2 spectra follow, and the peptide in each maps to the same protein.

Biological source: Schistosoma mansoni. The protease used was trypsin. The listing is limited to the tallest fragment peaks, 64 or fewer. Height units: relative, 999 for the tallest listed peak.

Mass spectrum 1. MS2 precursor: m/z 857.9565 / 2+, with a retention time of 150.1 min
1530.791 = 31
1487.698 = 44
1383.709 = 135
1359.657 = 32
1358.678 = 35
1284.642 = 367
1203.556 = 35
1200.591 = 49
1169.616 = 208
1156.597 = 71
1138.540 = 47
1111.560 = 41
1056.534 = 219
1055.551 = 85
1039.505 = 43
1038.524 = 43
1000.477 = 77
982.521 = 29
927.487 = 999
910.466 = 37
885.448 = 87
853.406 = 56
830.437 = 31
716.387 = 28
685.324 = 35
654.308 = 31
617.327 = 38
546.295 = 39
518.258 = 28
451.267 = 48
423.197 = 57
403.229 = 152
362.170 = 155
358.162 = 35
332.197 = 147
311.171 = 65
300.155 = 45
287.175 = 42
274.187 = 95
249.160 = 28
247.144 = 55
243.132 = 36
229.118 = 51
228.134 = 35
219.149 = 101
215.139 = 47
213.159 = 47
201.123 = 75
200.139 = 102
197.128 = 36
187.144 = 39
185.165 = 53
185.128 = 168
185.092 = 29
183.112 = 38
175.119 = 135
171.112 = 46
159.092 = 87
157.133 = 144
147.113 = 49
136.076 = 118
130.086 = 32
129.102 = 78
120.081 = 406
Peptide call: AIFVDLEPNVVDEVR
Estimated probability: 0.99
Peak labels:
mz,ion
175.119,y1
274.187,y2
403.229,y3
518.258,y4
617.327,y5
716.387,y6
830.437,y7
927.487,y8
1056.534,y9
1169.616,y10
1284.642,y11
1383.709,y12
1530.791,y13
185.128,b2
332.197,b3
546.295,b5
910.466,y8-NH3
1038.524,y9-H2O
1039.505,y9-NH3
157.133,a2
201.123,internal DL-CO
215.139,internal LE-CO
219.149,internal FV-CO
229.118,internal DL
243.132,internal LE
247.144,internal FV
311.171,internal PNV
358.162,internal DLE
362.170,internal FVD
654.308,internal PNVVDE
120.081,F immonium

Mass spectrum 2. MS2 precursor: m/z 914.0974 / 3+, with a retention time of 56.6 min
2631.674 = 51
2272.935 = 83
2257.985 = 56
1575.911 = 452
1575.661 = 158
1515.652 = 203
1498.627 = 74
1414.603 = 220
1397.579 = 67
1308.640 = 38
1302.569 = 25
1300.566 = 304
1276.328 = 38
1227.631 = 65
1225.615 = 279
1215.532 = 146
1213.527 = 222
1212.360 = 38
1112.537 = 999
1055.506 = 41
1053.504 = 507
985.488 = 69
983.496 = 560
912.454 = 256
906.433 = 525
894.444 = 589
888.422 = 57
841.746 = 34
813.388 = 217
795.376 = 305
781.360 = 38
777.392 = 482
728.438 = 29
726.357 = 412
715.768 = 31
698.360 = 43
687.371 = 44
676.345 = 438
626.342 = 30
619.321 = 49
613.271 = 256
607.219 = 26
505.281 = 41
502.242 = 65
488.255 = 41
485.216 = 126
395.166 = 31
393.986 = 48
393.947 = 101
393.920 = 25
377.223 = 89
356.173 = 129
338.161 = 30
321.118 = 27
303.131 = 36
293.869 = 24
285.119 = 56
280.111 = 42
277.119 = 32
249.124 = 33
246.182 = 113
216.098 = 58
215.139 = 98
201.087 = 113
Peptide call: AFHEQLSVAEITNSC[+57.0215]FETGNQMVK
Estimated probability: 0.99
Peak labels:
mz,ion
246.182,y2
377.223,y3
505.281,y4
619.321,y5
676.345,y6
777.392,y7
906.433,y8
1053.504,y9
1213.527,y10
1300.566,y11
1414.603,y12
1515.652,y13
356.173,b3
485.216,b4
613.271,b5
726.357,b6
813.388,b7
912.454,b8
983.496,b9
1112.537,b10
1225.615,b11
488.255,y4-NH3
888.422,y8-H2O
1397.579,y12-NH3
1498.627,y13-NH3
1055.506,y19-H2O++
338.161,b3-H2O
795.376,b7-H2O
894.444,b8-H2O
1308.640,b12-H2O
698.360,a6
201.087,internal AE
215.139,internal IT
216.098,internal TN
249.124,internal FE-CO
277.119,internal FE
285.119,internal TNS-H2O
303.131,internal TNS
395.166,internal HEQ

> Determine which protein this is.
Tubulin alpha chain (Q26444).

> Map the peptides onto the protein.
AIFVDLEPNVVDEVR (65-79), AFHEQLSVAEITNSCFETGNQMVK (281-304).

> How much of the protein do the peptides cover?
39 of 451 residues; coverage 9%.